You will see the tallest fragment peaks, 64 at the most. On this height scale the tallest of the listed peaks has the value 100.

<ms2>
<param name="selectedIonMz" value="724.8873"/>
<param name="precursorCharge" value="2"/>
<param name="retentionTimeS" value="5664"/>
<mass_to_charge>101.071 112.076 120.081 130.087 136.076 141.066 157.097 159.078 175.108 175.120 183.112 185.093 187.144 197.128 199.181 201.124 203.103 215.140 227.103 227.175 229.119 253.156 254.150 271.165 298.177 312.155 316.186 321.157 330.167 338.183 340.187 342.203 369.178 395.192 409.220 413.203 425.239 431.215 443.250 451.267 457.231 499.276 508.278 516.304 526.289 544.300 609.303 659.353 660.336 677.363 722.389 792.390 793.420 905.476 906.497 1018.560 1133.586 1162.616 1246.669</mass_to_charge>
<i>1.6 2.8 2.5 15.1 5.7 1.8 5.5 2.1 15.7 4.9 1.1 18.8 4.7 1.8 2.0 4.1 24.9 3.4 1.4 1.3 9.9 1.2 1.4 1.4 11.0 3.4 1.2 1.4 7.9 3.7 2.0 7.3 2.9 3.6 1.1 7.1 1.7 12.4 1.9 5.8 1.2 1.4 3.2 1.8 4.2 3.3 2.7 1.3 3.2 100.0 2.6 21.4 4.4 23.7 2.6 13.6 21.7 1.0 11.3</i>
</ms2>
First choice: TTLDLLDPELYR
Match probability: 0.99
Mods: none
Molecular formula: C65H105N15O22
Monoisotopic mass: 1447.7559 Da
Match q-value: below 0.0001
Order not shown by the fragments: P8-E9
Labelled peaks: 677.36 [y5] | 203.10 [b2] | 905.48 [y7] | 1133.59 [y9] | 792.39 [y6] | 185.09 [b2-H2O] | 175.11 [a2] | 1018.56 [y8] | 431.22 [b4] | 1246.67 [y10] | 298.18 [b3-H2O] | 229.12 [internal LD] | 330.17 [internal TLD] | 342.20 [internal LDL] | 413.20 [b4-H2O] | 451.27 [y3] | 136.08 [imm Y] | 175.12 [y1] | 187.14 [internal TL-CO] | 526.29 [b5-H2O] | 201.12 [internal LD-CO] | 338.18 [y2] | 215.14 [internal TL] | 312.16 [internal TLD-H2O] | 544.30 [b5] | 660.34 [y5-NH3] | 340.19 [internal PEL] | 199.18 [internal LL-CO] | 443.25 [internal TLDL] | 197.13 [internal TL-H2O] | 516.30 [a5] | 227.10 [internal PE] | 321.16 [y2-NH3] | 227.18 [internal LL] | 659.35 [y5-H2O] | 316.19 [b3] | 457.23 [internal DLLD]
Likely interfering peptide: YC[+57.0215]QLDPYAGAQLALAEAYR, charge 3, m/z 725.02; its peaks: 409.22 [y3] | 609.30 [y5] | 722.39 [y6] | 793.42 [y7]

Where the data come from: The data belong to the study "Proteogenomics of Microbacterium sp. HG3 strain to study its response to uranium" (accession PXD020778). Organism(s): Microbacterium sp. Experimental condition: strain: HG3. Protease for the digest: trypsin. These spectra were measured on Q Exactive HF.